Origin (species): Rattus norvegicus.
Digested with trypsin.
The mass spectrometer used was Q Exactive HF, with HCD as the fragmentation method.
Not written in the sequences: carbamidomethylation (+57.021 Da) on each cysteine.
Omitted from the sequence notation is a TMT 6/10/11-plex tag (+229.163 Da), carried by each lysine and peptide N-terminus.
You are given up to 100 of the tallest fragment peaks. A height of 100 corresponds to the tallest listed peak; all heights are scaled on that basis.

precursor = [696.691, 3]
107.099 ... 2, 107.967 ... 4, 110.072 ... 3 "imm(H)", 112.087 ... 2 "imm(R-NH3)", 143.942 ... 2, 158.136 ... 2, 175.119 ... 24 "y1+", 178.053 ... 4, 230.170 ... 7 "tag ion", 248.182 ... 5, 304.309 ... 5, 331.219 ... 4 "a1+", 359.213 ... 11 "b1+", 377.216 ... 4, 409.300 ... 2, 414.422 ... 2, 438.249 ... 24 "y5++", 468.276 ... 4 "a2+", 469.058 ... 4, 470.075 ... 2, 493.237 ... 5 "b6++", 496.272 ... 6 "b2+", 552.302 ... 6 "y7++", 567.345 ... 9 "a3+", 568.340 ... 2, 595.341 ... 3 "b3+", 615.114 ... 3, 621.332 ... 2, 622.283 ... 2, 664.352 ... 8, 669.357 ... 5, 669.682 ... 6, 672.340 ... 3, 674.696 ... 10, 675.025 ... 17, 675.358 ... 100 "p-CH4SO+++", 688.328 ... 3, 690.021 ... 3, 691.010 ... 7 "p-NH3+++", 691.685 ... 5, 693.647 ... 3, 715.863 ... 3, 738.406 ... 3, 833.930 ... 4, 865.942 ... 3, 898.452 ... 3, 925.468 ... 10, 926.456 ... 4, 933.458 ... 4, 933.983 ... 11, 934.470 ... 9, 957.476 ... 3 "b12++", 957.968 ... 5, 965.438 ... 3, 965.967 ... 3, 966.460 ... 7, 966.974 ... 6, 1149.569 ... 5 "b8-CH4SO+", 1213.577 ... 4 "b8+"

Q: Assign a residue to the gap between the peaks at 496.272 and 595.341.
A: The step is 99.069; valine (V) has residue mass 99.068 and matches it.

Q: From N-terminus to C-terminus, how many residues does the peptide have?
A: Residues: 13.

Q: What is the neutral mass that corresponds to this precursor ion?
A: (m/z − 1.00728) × 3 = 2087.051 Da.

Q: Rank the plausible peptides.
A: EHVM(ox)NEIDNNKDR
Probability correct: 95%

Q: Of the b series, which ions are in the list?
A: b1, b2, b3, b6, b8 and b12.

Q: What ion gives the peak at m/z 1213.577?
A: m/z 1213.577, ion b8+, the first 8 residues (EHVMNEID), charge 1+.

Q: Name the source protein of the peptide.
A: Nucleobindin-2 (Nucb2, Q9JI85), residues 299 to 311.

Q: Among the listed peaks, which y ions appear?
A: y1, y5 and y7.